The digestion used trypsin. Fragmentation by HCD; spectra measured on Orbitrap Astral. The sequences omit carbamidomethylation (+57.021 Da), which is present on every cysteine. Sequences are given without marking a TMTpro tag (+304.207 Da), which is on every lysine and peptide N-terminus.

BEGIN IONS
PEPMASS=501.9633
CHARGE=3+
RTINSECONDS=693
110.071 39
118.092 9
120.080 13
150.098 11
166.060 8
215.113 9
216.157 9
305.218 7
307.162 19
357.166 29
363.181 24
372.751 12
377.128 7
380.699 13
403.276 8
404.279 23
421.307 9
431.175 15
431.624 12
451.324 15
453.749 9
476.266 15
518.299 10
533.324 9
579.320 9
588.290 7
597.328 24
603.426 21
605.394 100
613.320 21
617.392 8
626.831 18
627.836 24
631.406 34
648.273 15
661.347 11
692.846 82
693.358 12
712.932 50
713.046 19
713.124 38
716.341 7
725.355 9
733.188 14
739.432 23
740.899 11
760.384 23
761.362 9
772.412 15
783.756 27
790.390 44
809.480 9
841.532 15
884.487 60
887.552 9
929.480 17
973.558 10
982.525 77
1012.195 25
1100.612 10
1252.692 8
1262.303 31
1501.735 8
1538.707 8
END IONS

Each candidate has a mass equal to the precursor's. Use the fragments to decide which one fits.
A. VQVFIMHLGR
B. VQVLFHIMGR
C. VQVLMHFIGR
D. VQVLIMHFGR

B: VQVLFHIMGR. Number of matched b and y ions: 5 for A, 9 for B, 5 for C and 5 for D.

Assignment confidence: 99%
What each peak is: 110.071 imm. H, 120.080 imm. F, 215.113 y2-NH3+, 307.162 y5++, 363.181 y3+, 380.699 y6++, 404.279 b1+, 476.266 y4+, 603.426 a3+, 613.320 y5+, 631.406 b3+, 760.384 y6+, 1100.612 y9+